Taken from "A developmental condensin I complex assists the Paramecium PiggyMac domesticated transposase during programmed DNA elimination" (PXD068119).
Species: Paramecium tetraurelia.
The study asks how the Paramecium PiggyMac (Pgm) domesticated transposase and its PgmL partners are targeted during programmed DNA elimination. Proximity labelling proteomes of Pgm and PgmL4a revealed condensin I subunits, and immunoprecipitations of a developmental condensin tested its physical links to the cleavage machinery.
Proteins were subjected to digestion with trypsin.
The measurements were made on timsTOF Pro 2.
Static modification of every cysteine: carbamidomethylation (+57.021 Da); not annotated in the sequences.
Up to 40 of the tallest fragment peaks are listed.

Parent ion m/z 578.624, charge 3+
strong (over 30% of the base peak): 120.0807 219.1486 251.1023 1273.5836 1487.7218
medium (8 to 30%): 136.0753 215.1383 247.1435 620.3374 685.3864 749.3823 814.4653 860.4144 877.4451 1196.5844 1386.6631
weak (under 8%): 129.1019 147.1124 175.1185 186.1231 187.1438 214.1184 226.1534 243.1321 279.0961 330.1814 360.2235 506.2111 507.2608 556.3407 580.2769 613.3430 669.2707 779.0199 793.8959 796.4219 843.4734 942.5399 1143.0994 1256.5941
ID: FVTINVENNEENRR [probable, 90%]
Mods: none
Formula: C72H116N24O26
Monoisotopic mass: 1732.8493 Da
Intensity explained: 53%
Precursor neutral mass: 1732.850 Da
Residues whose order the peaks leave open: V6-R13
Fragment annotation: [(120.0807, "imm(F)"), (175.1185, "y1"), (186.1231, "int NV-CO"), (187.1438, "int TI-CO"), (214.1184, "int NV"), (215.1383, "int TI"), (219.1486, "a2"), (247.1435, "b2"), (330.1814, "b3-H2O"), (580.2769, "y9++"), (793.8959, "y13++"), (1273.5836, "y10"), (1386.6631, "y11"), (1487.7218, "y12")]